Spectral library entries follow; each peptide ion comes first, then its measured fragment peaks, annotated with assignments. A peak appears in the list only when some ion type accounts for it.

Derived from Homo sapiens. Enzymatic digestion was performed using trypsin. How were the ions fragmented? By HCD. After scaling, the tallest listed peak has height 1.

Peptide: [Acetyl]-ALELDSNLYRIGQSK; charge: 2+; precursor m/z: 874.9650
(1522.787 : 0.316)(y(13)) (1394.748 : 0.393)(y(12) isotope) (1393.745 : 0.352)(y(12)) (1280.657 : 0.586)(y(11)) (1165.631 : 0.320)(y(10))
(851.473 : 0.223)(y(7)) (688.422 : 0.149)(y(6)) (566.285 : 0.076)(b(5)-18) (532.317 : 0.083)(y(5)) (419.231 : 0.145)(y(4))
(358.163 : 0.045)(ELD internal) (356.182 : 0.703)(b(3)) (243.135 : 0.125)(LE internal) (234.146 : 0.148)(y(2)) (227.139 : 0.516)(b(2))
(215.140 : 0.083)(LE-28 internal) (209.129 : 0.099)(b(2)-18) (199.144 : 1.000)(a(2)) (147.113 : 0.091)(y(1)) (130.086 : 0.047)(y(1)-17)
(129.102 : 0.086)(y(1)-18) (102.055 : 0.046)(Imm-E)
Certainty: high

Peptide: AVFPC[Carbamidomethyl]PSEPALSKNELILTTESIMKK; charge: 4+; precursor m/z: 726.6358
(1165.137 : 0.350)(y(21)(2+)) (1163.663 : 0.088)(y(10)) (1050.584 : 0.230)(y(9)) (1009.073 : 0.225)(y(18)(2+) isotope) (1008.569 : 0.137)(y(18)(2+))
(937.505 : 0.376)(y(8)) (911.812 : 0.062)(y(24)(3+)) (867.975 : 0.059)(y(15)(2+)) (862.786 : 0.181)(y(23)(3+)) (836.449 : 0.181)(y(7))
(830.766 : 0.105)(y(22)(3+) isotope) (830.428 : 0.048)(y(22)(3+)) (777.426 : 0.271)(y(21)(3+) isotope) (777.093 : 0.142)(y(21)(3+)) (735.400 : 0.074)(y(6))
(684.609 : 0.164)(y(24)(4+) 2nd isotope) (684.359 : 0.171)(y(24)(4+) isotope) (684.107 : 0.102)(y(24)(4+)) (647.842 : 0.196)(y(23)(4+) 2nd isotope) (647.592 : 0.252)(y(23)(4+) isotope)
(647.341 : 0.104)(y(23)(4+)) (606.360 : 0.102)(y(5)) (571.216 : 0.161)(PC[Carbamidomethyl]PSE internal) (469.253 : 0.051)(y(8)(2+)) (406.246 : 0.076)(y(3))
(405.158 : 0.091)(FPC[Carbamidomethyl] internal) (318.179 : 0.116)(b(3)) (314.134 : 0.066)(PSE internal) (275.207 : 0.056)(y(2)) (258.089 : 0.667)(PC[Carbamidomethyl] internal)
(244.092 : 0.052)(NE internal) (230.095 : 0.289)(PC[Carbamidomethyl]-28 internal) (171.112 : 0.440)(b(2)) (147.112 : 0.053)(y(1)) (143.117 : 0.428)(a(2))
(129.102 : 0.149)(y(1)-18) (120.080 : 1.000)(Imm-F)
Certainty: high

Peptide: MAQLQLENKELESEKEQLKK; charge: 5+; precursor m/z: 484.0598
(801.930 : 0.221)(y(13)(2+)) (744.915 : 0.210)(y(12)(2+)) (680.862 : 0.099)(y(11)(2+)) (627.371 : 0.197)(y(5)-18) (615.670 : 0.451)(y(15)(3+))
(577.977 : 0.087)(y(14)(3+)) (559.800 : 0.199)(y(9)(2+)) (550.797 : 0.087)(y(9)-18(2+)) (534.960 : 0.211)(y(13)(3+)) (495.281 : 0.297)(y(8)(2+))
(444.225 : 0.310)(b(4)) (331.142 : 0.658)(b(3)) (313.185 : 0.089)(AQL internal) (203.084 : 0.228)(b(2)) (175.089 : 0.280)(a(2))
(147.112 : 0.467)(y(1)) (130.086 : 0.180)(y(1)-17) (129.102 : 1.000)(y(1)-18) (104.053 : 0.700)(Imm-M) (102.055 : 0.323)(Imm-E)
(101.071 : 0.470)(Imm-Q)
Certainty: high